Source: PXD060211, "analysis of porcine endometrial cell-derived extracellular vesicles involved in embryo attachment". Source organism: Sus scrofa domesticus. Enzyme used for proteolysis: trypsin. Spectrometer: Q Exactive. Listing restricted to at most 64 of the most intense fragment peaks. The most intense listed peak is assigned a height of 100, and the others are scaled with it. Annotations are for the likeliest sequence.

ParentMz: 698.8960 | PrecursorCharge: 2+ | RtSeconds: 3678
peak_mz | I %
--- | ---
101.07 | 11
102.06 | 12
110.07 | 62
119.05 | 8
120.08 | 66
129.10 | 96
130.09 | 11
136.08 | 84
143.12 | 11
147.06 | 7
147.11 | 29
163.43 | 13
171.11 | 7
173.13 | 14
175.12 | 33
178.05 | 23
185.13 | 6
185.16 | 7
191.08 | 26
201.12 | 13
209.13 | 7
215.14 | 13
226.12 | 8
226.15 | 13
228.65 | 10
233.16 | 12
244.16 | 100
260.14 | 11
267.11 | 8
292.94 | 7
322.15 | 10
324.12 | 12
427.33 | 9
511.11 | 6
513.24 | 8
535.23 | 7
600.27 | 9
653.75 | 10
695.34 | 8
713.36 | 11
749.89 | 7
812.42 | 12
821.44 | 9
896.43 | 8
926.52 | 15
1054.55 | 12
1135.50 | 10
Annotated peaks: {"y1 +K": 147.11, "y2 +P": 244.16, "b4": 513.24, "b5 +S": 600.27, "b6 +L": 713.36, "b7 +V": 812.42, "b9 +LE": 1054.55, "y1-H2O": 129.10, "y1-NH3": 130.09, "y2-H2O": 226.15, "b6-H2O": 695.34, "imm(E)": 102.06, "imm(H)": 110.07, "imm(F)": 120.08}
Shortlist:
#1 VFHESLVLEVPK 99%
Chemical formula: C66H105N15O18; Monoisotopic mass: 1395.7762 Da; Precursor error: +0.9 ppm; Share of listed intensity explained: 50%; Bonds covered: 7 of 11; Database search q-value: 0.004; Measured neutral mass: 1395.777 Da